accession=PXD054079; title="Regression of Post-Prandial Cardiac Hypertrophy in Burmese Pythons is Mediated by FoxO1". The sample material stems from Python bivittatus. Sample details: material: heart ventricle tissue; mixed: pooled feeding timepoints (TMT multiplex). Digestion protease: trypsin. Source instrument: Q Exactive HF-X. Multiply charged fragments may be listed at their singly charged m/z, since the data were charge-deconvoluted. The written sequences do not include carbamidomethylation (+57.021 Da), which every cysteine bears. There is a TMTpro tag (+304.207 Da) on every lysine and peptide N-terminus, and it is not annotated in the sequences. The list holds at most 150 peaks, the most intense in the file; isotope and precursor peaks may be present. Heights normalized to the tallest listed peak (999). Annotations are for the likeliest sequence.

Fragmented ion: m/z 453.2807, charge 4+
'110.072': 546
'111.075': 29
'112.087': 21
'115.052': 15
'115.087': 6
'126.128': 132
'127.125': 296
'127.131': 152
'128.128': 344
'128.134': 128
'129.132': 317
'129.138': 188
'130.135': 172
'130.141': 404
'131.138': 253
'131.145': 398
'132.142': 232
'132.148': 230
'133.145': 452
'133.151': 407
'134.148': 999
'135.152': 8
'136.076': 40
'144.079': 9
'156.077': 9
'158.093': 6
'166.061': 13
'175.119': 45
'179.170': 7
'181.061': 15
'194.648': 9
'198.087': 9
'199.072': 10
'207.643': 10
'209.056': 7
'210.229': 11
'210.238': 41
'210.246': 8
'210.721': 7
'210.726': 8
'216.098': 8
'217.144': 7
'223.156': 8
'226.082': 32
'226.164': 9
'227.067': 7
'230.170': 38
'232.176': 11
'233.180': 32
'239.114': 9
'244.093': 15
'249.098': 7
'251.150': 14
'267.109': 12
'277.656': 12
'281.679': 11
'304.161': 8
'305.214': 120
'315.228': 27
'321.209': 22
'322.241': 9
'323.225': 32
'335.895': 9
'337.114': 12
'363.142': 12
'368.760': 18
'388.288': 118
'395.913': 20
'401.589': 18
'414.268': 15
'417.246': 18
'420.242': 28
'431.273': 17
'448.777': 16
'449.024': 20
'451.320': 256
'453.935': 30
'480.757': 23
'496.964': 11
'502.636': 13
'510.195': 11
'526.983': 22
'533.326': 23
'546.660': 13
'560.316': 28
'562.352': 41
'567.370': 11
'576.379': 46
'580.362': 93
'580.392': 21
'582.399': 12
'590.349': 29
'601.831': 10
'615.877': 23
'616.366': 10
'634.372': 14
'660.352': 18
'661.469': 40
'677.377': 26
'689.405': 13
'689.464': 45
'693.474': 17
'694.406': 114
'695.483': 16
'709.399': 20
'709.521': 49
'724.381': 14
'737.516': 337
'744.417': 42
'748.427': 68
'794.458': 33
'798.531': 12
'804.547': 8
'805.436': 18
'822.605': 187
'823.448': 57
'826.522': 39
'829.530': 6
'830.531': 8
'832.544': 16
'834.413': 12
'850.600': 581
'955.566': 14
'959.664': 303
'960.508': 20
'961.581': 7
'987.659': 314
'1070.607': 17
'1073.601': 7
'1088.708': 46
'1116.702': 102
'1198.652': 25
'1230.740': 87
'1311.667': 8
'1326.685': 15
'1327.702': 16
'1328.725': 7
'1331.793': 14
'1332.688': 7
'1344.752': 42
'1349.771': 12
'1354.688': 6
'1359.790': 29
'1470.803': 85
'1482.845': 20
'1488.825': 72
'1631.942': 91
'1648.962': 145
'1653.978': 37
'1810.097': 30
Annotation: H immonium at 110.072, H immonium isotope at 111.075, reporter at 126.128, reporter at 127.125, reporter at 127.131, reporter at 128.128, reporter at 128.134, reporter at 129.132, reporter at 129.138, reporter at 130.135, reporter at 130.141, reporter at 131.138, reporter at 131.145, reporter at 132.142, reporter at 132.148, reporter at 133.145, reporter at 133.151, reporter at 134.148, reporter at 135.152, internal EN-CO at 216.098, internal IH-CO at 223.156, internal EN-H2O at 226.082, y1++ at 226.164, internal HE-CO at 239.114, internal EN at 244.093, internal HE-H2O at 249.098, internal IH at 251.150, internal HE at 267.109, y2-H2O++ at 281.679, tag ion at 305.214, p-H2O++++ at 448.777, p-NH3++++ at 449.024, y1+ at 451.320, y5++ at 480.757, internal HENE at 510.195, y2-H2O+ at 562.352, y2+ at 580.362, b5++ at 615.877, y3-NH3+ at 677.377, y3+ at 694.406, a1+ at 709.521, b1+ at 737.516, y4-H2O+ at 805.436, a2+ at 822.605, y4+ at 823.448, b2+ at 850.600, a3+ at 959.664, y5+ at 960.508, b3+ at 987.659, a4+ at 1088.708, b4+ at 1116.702, b5+ at 1230.740, a6+ at 1331.793, b6+ at 1359.790, p+ at 1810.097
Ranking:
* KIHENEK | 0.99
Modifications: only the fixed ones | Formula: C62[13C]21H139N15[15N]6O22 | Calculated monoisotopic mass: 1809.0930 Da | Error: +0.4 ppm | Species: Python bivittatus | Observed mass: 1809.094 Da